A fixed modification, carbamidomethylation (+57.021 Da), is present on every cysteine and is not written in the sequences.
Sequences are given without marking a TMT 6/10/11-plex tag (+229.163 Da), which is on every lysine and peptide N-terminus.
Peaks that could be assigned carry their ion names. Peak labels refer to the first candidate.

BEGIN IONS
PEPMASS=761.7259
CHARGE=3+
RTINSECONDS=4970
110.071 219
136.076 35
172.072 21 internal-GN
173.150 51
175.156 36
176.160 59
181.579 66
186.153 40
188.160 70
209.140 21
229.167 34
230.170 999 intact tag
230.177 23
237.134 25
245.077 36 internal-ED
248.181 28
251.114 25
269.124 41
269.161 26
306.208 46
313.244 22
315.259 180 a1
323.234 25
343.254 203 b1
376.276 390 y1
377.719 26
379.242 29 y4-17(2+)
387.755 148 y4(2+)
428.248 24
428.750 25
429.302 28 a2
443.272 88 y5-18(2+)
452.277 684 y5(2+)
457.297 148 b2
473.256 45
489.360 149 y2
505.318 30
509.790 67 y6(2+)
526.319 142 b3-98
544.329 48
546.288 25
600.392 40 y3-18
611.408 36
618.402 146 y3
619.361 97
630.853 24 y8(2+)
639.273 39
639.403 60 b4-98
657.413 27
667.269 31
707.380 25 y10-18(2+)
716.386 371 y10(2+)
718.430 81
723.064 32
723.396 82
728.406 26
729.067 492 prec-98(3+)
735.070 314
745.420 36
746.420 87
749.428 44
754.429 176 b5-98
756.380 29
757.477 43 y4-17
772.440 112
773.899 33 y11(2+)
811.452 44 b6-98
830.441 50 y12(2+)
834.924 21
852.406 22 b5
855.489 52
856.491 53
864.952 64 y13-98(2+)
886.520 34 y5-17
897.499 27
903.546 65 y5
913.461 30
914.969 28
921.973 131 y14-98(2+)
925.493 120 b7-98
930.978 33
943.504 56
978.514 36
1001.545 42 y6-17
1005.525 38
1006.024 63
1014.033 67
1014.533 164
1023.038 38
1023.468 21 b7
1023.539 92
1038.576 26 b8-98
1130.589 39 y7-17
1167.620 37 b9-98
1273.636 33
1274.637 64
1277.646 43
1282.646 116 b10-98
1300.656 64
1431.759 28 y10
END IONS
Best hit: INS[+79.9663]LDGNIEDEREIK
Confidence in the match: 0.99
Alternative assignments: n/a
Explained intensity: 64%
Backbone bonds with an ion: 12 of 14
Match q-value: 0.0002
Protein: Uncharacterized protein (PF3D7_0509300, A0A5K1K9E3)
Taxon: Plasmodium falciparum
Order not fixed by the main ion series: G6-N7, I8-E9

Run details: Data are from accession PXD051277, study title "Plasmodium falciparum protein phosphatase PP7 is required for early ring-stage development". The sample material stems from Plasmodium falciparum 3D7. Conditions of this sample: strain: 3D7 DiCre PP7-HA:loxP; material: schizonts (saponin-lysed parasite pellet); medium: RPMI 1640 with Albumax II in human erythrocytes; extract: SMOAC phosphopeptide enrichment, basic reversed-phase fractionation; tmt channels: vehicle (DMSO) vs rapamycin-induced PP7 disruption, 5 each; fraction: fraction 4. Digestion was done with trypsin. Precursors were fragmented using HCD; instrument: Orbitrap Eclipse.